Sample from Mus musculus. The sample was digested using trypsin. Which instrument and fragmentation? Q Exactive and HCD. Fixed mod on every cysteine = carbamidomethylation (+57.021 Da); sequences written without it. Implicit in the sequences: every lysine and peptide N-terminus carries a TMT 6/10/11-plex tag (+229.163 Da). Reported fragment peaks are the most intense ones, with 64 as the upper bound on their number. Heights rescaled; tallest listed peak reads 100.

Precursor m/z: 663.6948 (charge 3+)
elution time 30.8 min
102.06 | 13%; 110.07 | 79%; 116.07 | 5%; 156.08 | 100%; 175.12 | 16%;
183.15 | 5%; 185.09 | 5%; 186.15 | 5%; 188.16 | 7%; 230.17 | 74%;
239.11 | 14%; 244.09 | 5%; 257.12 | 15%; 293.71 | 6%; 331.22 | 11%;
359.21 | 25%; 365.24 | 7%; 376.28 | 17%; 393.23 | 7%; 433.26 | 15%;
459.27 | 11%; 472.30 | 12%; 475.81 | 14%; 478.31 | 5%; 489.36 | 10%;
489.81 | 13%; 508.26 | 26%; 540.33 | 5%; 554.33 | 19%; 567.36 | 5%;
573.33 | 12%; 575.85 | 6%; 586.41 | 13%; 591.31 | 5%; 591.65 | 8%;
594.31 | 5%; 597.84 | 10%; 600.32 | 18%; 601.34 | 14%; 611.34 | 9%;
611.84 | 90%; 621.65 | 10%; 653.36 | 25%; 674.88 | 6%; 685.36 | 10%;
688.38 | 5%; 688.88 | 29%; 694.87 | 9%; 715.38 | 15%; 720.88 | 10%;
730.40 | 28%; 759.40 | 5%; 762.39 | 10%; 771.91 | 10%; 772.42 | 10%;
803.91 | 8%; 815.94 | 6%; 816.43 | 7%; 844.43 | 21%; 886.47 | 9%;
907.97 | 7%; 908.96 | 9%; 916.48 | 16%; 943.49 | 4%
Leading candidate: ELENEVENE[Methyl]QKR
Certainty: 75%
Close rivals: ELENEVE[Methyl]NEQKR (10%); none of these (15%)
Too few site-determining ions to place the modification firmly.
Assignments (top candidate):
175.12 → y_1
459.27 → y_5++
573.33 → y_7++
694.87 → y_9++
759.40 → y_10++
815.94 → y_11++
359.21 → b_1
472.30 → b_2
601.34 → b_3
715.38 → b_4
844.43 → b_5
943.49 → b_6
907.97 → b_11++
331.22 → a_1
816.43 → a_5
102.06 → imm. E
230.17 → cleaved tag